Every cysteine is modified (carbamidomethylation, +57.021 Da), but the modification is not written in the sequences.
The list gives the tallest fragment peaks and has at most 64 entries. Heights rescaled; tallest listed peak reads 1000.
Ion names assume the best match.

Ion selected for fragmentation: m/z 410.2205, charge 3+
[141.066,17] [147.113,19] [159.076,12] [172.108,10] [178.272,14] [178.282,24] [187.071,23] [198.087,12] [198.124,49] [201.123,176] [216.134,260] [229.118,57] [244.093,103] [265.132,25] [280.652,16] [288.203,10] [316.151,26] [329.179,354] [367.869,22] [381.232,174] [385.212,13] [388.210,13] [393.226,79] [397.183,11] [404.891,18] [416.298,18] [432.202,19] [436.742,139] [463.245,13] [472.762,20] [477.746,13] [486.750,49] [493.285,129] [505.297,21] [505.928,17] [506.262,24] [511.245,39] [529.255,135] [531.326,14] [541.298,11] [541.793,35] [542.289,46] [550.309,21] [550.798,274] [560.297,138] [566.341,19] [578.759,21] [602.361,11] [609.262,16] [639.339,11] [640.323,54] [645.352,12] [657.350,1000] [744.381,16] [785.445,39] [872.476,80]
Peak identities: 147.113 (y1 +K) | 463.245 (y3 +CR) | 560.297 (y4 +P) | 280.652 (y4++) | 657.350 (y5 +P) | 329.179 (y5++) | 785.445 (y6 +K) | 393.226 (y6++) | 872.476 (y7 +S) | 436.742 (y7++) | 493.285 (y8++ +L) | 550.798 (y9++ +D) | 244.093 (b3 +GAD) | 640.323 (y5-NH3) | 541.793 (y9-H2O++) | 542.289 (y9-NH3++) | 159.076 (int. AD-CO) | 187.071 (int. AD) | 198.124 (int. SK-H2O) | 201.123 (int. LS) | 216.134 (int. SK) | 229.118 (int. DL) | 316.151 (int. DLS) | 511.245 (int. PPCR)
Candidates:
  GADLSKPPCRK (prob. 99%)
Modifications: only the fixed ones
Chemical formula: C51H89N17O16S
Theoretical neutral mass: 1227.6394 Da
Backbone bonds with an ion: 8 of 10
Observed mass: 1227.640 Da

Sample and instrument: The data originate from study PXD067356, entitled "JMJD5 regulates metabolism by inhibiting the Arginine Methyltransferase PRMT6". Species in the dataset: Homo sapiens and Mus musculus. Enzyme: trypsin. Mass spectrometer Orbitrap Fusion Lumos, fragmentation HCD.